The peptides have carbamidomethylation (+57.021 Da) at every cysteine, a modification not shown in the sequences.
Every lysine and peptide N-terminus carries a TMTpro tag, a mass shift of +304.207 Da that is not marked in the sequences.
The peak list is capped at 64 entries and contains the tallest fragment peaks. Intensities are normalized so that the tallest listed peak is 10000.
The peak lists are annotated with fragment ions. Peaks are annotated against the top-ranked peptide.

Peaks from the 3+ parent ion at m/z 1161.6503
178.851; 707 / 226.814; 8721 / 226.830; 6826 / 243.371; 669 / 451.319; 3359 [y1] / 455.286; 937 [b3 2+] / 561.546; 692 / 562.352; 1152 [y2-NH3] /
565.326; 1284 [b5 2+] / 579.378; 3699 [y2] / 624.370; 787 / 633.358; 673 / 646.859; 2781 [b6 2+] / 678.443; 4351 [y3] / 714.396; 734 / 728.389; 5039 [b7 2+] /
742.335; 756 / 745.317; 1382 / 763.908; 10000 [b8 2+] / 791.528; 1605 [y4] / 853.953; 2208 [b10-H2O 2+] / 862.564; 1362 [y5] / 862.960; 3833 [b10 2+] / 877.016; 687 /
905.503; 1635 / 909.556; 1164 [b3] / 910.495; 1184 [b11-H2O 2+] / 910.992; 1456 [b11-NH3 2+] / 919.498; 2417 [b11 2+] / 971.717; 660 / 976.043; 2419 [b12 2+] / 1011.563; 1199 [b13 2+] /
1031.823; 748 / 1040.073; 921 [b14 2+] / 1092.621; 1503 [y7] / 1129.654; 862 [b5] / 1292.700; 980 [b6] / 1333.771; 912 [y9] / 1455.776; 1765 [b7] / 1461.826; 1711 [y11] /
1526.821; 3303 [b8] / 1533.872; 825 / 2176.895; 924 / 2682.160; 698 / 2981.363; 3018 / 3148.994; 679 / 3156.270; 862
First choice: KGN(+0.98)GYYYAPTLLAGALQDDAIVQK
Est. probability: 98%
Other possibilities: none close
Mods: deamidation on N3
Calculated monoisotopic mass: 3481.9279 Da
Error: +0.3 ppm
Bond coverage: 17 of 23
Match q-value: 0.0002
Precursor neutral mass: 3481.929 Da

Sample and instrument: Proteins were digested with trypsin. Recorded on Orbitrap Fusion Lumos.